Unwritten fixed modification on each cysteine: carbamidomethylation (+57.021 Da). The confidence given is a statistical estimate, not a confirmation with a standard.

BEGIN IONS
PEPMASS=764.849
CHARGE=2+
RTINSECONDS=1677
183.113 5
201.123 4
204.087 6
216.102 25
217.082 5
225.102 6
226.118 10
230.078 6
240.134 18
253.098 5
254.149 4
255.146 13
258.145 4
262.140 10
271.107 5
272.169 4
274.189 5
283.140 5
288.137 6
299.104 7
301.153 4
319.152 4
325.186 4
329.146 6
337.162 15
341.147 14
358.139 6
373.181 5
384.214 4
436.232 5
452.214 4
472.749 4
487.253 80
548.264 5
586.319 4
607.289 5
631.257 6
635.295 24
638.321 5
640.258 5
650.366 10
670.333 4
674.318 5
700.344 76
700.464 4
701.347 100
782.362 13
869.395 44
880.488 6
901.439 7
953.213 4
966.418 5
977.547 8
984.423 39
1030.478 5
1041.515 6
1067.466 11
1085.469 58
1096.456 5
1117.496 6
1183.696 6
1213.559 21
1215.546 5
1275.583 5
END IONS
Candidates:
#1 WEKTDSFSCNVR: near certain, 99%
Modifications: only the fixed ones
Share of listed intensity explained: 29%
Cleavages seen: 8 of 11
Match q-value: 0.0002
Observed mass: 1527.683 Da
Interpreted peaks:
1085.469  y9
869.395  y7
984.423  y8
635.295  y5
1213.559  y10
782.362  y6
1067.466  y9-H2O
288.137  a2
607.289  y10++
274.189  y2
966.418  y8-H2O
548.264  y4

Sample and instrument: Peptides were produced with trypsin as the protease. Data were collected with HCD fragmentation on Q Exactive.